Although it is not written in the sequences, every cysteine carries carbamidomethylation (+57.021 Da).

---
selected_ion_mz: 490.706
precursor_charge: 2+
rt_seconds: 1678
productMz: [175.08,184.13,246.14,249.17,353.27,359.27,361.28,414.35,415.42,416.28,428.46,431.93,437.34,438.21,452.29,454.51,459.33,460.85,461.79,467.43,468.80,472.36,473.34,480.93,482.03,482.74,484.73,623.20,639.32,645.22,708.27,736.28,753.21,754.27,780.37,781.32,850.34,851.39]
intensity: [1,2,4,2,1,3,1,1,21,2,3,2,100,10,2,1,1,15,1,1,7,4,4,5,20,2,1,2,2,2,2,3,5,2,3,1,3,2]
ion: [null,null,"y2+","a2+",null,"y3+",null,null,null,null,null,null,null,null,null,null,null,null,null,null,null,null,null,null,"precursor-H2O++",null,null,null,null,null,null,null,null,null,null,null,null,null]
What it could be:
1. YLYEIAR with an iron(III) ion in place of three protons (+52.911 Da) (unlocalised) (less likely, 30%)
2. anything else (more likely than not, 70%)

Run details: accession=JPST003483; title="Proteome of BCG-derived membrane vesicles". Material from Mycobacterium tuberculosis variant bovis BCG was analysed. Vesicle proteins (10 µg) separated by 12% SDS-PAGE, Coomassie stained, 4 gel pieces per lane excised, reduced, alkylated, trypsin in-gel digested; nanoLC-MS/MS on Orbitrap Velos Pro with Advance UHPLC. The digesting enzyme was trypsin. The experiment used LTQ Orbitrap Velos Pro as its mass spectrometer. Expect fragment mass errors of up to 0.5 m/z.